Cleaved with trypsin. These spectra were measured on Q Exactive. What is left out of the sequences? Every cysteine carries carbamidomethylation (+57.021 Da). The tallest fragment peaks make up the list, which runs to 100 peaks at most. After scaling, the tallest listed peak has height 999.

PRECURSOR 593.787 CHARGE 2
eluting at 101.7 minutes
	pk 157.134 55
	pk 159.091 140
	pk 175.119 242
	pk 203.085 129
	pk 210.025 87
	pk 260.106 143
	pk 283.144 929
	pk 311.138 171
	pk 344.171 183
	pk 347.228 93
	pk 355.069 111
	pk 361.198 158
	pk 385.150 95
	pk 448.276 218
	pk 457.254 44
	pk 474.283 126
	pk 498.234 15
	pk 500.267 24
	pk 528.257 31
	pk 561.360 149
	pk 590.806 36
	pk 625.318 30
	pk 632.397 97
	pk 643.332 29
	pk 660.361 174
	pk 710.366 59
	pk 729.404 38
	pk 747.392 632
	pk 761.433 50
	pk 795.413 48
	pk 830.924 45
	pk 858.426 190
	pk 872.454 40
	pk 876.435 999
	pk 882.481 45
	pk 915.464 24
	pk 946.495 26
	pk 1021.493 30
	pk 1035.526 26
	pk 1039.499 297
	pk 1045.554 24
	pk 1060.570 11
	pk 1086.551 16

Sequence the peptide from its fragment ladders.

Precursor m/z = 593.787, charge = 2+, neutral mass = 1185.559 Da.

The y series is read from the C-terminus and starts from water plus a proton (19.018):
y1 175.119: +156.101 = R
y2 361.198: +186.079 = W
y3 474.283: +113.085 = L/I
y4 660.361: +186.078 = W
y5 747.392: +87.031 = S
y6 876.435: +129.043 = E
y7 1039.499: +163.064 = Y
Subtracting the last y ion from MH+: 147.07 = F

Spectrum assigned to FYESWLWR (calc. 1185.561 Da). Caveat: nothing in these steps tells L from I.

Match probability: 99%
Marked peaks: {"159.091": "immonium W", "175.119": "y1", "283.144": "a2", "311.138": "b2", "344.171": "y2-17", "361.198": "y2", "457.254": "y3-17", "474.283": "y3", "643.332": "y4-17", "660.361": "y4", "747.392": "y5", "858.426": "y6-18", "876.435": "y6", "1021.493": "y7-18", "1039.499": "y7"}